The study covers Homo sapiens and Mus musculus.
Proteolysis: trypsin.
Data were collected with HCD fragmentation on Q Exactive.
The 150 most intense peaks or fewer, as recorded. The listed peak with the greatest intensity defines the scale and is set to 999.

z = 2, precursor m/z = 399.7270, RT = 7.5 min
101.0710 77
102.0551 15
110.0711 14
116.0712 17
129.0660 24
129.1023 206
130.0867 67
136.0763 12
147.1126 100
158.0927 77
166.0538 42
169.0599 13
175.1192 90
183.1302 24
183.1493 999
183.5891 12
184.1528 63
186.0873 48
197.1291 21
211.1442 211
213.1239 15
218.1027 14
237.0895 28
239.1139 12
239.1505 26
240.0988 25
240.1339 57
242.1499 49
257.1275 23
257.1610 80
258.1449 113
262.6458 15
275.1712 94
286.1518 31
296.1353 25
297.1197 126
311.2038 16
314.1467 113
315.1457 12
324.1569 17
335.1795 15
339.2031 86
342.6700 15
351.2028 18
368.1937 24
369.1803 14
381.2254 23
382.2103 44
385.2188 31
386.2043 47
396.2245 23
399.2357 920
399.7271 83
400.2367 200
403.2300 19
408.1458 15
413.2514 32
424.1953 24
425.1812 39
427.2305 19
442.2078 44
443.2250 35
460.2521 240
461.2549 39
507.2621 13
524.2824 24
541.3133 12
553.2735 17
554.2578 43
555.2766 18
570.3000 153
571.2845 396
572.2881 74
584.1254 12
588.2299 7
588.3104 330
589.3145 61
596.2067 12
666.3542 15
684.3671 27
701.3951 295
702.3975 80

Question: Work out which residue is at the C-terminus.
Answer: K, lysine.

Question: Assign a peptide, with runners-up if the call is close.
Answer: {"PIQGQQK": "99%"}

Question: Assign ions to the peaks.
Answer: 101.0710 (imm(Q)), 129.1023 (y1-H2O), 130.0867 (y1-NH3), 147.1126 (y1), 158.0927 (internal QG-CO), 183.1493 (a2), 184.1528 (a2 isotope), 186.0873 (internal QG), 211.1442 (b2), 242.1499 (internal IQ), 257.1610 (y2-H2O), 258.1449 (y2-NH3), 275.1712 (y2), 314.1467 (internal QGQ), 339.2031 (b3), 351.2028 (y6^2+), 385.2188 (y3-H2O), 386.2043 (y3-NH3), 396.2245 (b4), 399.7271 (p^2+), 403.2300 (y3), 427.2305 (internal IQGQ), 442.2078 (internal QGQQ), 443.2250 (y4-NH3), 460.2521 (y4), 461.2549 (y4 isotope), 524.2824 (b5), 571.2845 (y5-NH3), 572.2881 (y5-NH3 isotope), 588.3104 (y5), 589.3145 (y5 isotope), 684.3671 (y6-NH3), 701.3951 (y6), 702.3975 (y6 isotope)

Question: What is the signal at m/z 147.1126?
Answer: Ion: y1. m/z: 147.1126. Corresponds to the last residue (K), charge 1+.

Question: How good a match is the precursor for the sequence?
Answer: Using the theoretical m/z of 399.7271, one obtains an error of -0.1 ppm.

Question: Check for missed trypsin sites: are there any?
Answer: Zero.